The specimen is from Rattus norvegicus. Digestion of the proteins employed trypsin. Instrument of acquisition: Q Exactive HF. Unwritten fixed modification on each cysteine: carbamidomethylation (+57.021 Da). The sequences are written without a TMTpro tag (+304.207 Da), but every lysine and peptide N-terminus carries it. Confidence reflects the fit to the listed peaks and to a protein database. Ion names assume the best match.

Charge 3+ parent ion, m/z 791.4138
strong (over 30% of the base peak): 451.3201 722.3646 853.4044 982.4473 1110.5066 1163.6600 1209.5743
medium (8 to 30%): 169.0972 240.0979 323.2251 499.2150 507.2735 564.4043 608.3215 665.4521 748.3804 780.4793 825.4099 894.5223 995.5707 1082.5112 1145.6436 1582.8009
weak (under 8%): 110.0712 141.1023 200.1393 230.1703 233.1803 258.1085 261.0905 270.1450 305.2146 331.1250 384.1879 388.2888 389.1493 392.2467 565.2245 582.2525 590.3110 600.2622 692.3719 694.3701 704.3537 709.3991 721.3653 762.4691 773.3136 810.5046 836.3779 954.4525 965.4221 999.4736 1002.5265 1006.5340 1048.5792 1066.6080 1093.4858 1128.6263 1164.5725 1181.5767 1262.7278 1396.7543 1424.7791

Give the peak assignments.
451.3201 is y1 +K, 564.4043 is y2 +I, 665.4521 is y3 +T, 780.4793 is y4 +D, 894.5223 is y5 +N, 995.5707 is y6 +T, 1066.6080 is y7 +A, 1163.6600 is y8 +P, 1262.7278 is y9 +V, 392.2467 is b1 +S, 507.2735 is b2 +D, 608.3215 is b3 +T, 722.3646 is b4 +N, 853.4044 is b5 +M, 982.4473 is b6 +E, 1110.5066 is b7 +Q, 1209.5743 is b8 +V, 762.4691 is y4-H2O, 1145.6436 is y8-H2O, 590.3110 is b3-H2O, 704.3537 is b4-H2O, 836.3779 is b5-NH3, 965.4221 is b6-NH3, 1093.4858 is b7-NH3, 694.3701 is a4, 825.4099 is a5, 954.4525 is a6, 1082.5112 is a7, 1181.5767 is a8, 141.1023 is int(PA-CO), 169.0972 is int(PA), 240.0979 is int(EQ-H2O), 258.1085 is int(EQ), 261.0905 is int(ME), 270.1450 is int(PAT), 331.1250 is int(DTN), 384.1879 is int(PATN), 389.1493 is int(MEQ), 499.2150 is int(PATND), 600.2622 is int(PATNDT), 305.2146 is intact tag

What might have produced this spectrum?
SDTNMEQVPATNDTIK
ID confidence: very strong